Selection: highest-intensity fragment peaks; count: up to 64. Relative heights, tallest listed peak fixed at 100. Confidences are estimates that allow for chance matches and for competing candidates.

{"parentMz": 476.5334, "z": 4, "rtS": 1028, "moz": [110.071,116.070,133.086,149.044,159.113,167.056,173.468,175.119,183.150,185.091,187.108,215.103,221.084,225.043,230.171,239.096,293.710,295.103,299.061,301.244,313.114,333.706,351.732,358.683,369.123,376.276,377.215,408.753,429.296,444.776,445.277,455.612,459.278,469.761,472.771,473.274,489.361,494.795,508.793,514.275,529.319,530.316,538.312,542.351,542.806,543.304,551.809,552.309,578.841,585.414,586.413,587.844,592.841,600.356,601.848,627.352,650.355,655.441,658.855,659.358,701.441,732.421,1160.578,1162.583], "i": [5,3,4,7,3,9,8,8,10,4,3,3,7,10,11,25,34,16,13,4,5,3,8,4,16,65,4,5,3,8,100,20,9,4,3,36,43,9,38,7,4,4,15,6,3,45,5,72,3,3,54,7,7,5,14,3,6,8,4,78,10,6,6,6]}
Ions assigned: y(1) +K(+229.16) (376.276), y(2) +L (489.361), y(3) +P (586.413), y(3)++ (293.710), y(4) +D (701.441), y(11)++ (658.855), b(2)++ +(+229.16)-K(+229.16)D (351.732), b(4)++ +GG (408.753), b(5)++ +E (473.274), b(6)++ +A (508.793), b(7)++ +S (552.309), b(8)++ +V (601.848), b(9)++ +D (659.358), b(7)-H2O++ (543.304), b(8)-H2O++ (592.841), b(9)-H2O++ (650.355), SV-CO internal (159.113), SV internal (187.108), VD internal (215.103), whole tag (230.171)
Rank 1: (+229.16)-K(+229.16)DGGEASVDPLK(+229.16)
Probability: 99%
Lower-ranked matches: none in contention
Mods: a TMT 6/10/11-plex tag on the N-terminus, a TMT 6/10/11-plex tag on K1 and a TMT 6/10/11-plex tag on K12
Formula: C75[13C]12H146N17[15N]3O26
Monoisotopic mass: 1902.1031 Da
Error: +0.7 ppm
Share of listed intensity explained: 56%
Protein match: Fibrocystin-L (CHLRE_07g340450v5, A0A2K3DKH4)
Protein's organism: Chlamydomonas reinhardtii
Precursor neutral mass: 1902.104 Da
Order not fixed by the main ion series: none

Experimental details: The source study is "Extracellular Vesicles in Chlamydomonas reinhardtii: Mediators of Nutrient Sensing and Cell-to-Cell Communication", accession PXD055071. Sample source (organism): Chlamydomonas reinhardtii. Sample conditions: material: extracellular vesicles from culture medium. The sample was digested using trypsin. Spectra were acquired by HCD fragmentation; the instrument was Orbitrap Fusion.